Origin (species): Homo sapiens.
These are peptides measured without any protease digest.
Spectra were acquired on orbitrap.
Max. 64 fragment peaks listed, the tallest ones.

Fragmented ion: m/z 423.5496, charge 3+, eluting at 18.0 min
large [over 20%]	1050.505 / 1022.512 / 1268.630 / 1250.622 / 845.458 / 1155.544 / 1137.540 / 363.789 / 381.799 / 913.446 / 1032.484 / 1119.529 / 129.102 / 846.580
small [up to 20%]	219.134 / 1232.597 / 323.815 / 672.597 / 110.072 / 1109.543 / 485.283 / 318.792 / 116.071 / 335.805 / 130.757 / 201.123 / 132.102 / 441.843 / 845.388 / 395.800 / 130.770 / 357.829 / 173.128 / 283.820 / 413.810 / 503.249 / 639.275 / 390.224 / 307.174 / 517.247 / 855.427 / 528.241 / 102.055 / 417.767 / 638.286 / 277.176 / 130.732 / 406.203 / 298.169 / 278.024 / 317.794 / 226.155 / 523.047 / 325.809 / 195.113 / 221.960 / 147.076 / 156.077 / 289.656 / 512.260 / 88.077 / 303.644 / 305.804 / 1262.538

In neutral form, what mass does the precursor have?
A neutral mass of 1267.627 Da follows from (m/z − 1.00728) × 3.

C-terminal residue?
That is leucine or isoleucine (L/I).

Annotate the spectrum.
132.102 y1 +L, 219.134 y2 +S, 528.241 y5 +GDH, 485.283 b4, 307.174 b5^2+ +Q, 913.446 b8 +QGD, 1050.505 b9 +H, 1137.540 b10 +S, 201.123 y2-H2O, 638.286 y6-H2O, 639.275 y6-NH3, 298.169 b5-H2O^2+, 517.247 b9-NH3^2+, 1119.529 b10-H2O, 102.055 a1, 1022.512 a9, 1109.543 a10, 1268.630 parent, 110.072 imm. H

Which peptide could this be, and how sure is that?
ERAKQQGDHSL
Reliability: 99%

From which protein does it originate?
Splicing factor 3B subunit 2 (SF3B2, Q13435), residues 162 to 172.

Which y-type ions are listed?
y1, y2 and y5.

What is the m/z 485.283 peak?
The peak at m/z 485.283 is b4: the first 4 residues (ERAK), charge 1+.

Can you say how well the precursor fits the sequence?
The m/z calculates to 423.5496, so the error is 0.0 ppm.